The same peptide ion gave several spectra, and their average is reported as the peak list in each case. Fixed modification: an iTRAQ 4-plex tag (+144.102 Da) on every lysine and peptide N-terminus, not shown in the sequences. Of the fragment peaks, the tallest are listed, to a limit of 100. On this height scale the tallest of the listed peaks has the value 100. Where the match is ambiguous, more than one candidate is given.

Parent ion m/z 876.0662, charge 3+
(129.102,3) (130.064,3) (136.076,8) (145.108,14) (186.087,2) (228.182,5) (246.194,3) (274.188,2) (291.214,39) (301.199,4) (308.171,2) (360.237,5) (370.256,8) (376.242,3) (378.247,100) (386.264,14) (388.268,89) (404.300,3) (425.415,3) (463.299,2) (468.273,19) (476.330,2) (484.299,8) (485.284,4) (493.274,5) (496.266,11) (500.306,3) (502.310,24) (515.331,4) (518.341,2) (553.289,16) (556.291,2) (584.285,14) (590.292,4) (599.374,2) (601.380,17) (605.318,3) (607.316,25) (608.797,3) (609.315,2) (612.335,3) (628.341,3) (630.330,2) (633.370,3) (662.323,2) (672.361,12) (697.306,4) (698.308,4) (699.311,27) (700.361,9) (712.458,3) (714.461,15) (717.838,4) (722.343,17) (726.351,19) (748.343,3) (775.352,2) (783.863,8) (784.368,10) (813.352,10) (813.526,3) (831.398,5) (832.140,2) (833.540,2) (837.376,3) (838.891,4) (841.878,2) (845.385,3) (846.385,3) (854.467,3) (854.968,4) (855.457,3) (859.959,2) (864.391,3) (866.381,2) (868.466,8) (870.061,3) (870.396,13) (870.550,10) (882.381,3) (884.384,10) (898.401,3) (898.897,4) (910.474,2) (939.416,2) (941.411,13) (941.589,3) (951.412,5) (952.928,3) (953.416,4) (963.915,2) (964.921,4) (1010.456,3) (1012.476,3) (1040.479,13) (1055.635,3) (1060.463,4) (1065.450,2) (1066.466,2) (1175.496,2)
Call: FGFGFMNDDKNNNDDNDSK
Estimated probability: 99%
Runners-up: none
Modified residues: only the fixed ones
Formula: C103[13C]9H164N29[15N]3O39S
Calculated monoisotopic mass: 2625.1767 Da
Matched intensity: 46%
Order not shown by the fragments: F1-F3, N7-D8, K10-N11
Labelled peaks:
m/z 378.247: y2
m/z 291.214: y1
m/z 607.316: y4
m/z 726.351: y10 2+
m/z 468.273: a3
m/z 722.343: y5
m/z 553.289: b4
m/z 145.108: cleaved tag
m/z 870.396: prec-NH3 3+
m/z 672.361: a5
m/z 496.266: b3
m/z 784.368: y11 2+ isotope
m/z 700.361: b5
m/z 783.863: y11 2+
m/z 360.237: y2-H2O
m/z 493.274: y3
m/z 831.398: b6
m/z 951.412: y7
m/z 590.292: y4-NH3
m/z 953.416: b14 2+ isotope
m/z 717.838: y10-NH3 2+
m/z 898.897: y13 2+ isotope
m/z 1060.463: b8
m/z 870.061: prec-H2O 3+
m/z 837.376: y6
m/z 952.928: b14 2+
m/z 898.401: y13 2+
m/z 775.352: y11-NH3 2+
m/z 1066.466: y8 isotope
m/z 1175.496: b9
m/z 963.915: y14 2+
m/z 1065.450: y8
m/z 274.188: y1-NH3

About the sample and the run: Source species: Plasmodium falciparum. Method used for fragmentation: HCD.